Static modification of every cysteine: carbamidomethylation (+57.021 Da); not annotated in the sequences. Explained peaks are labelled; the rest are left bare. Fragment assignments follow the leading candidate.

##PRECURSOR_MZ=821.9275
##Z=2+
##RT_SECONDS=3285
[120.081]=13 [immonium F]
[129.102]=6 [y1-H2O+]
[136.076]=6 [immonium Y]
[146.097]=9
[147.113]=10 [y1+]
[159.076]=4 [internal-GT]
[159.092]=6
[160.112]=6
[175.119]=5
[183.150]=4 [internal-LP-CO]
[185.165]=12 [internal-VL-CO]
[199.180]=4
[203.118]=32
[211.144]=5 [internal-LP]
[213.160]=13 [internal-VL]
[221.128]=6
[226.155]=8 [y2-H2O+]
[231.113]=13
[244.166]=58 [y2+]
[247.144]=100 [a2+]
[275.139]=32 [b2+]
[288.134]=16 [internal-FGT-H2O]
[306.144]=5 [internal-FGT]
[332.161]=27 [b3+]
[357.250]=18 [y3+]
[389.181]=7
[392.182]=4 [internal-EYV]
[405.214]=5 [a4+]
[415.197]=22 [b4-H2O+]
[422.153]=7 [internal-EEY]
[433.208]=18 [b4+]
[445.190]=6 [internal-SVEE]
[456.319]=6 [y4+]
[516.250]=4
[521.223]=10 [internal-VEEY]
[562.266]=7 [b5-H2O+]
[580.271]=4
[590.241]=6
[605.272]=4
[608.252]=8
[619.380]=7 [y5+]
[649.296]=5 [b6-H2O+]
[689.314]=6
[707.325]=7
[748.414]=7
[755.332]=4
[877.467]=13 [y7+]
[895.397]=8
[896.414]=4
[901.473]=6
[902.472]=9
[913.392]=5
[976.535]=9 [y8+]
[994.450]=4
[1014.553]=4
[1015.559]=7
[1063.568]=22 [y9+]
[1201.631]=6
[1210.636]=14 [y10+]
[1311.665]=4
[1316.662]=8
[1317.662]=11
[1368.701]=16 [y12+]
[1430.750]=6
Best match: [Delta:H(2)C(2)]-TFGTFSVEEYVLPK
Conf.: 0.80

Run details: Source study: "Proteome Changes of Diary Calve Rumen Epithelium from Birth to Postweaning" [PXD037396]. Sample from Bos taurus. Recorded for this sample: strain: Holstein; material: rumen epithelium. Protease: trypsin. Spectra were acquired by HCD fragmentation; the instrument was Q Exactive HF.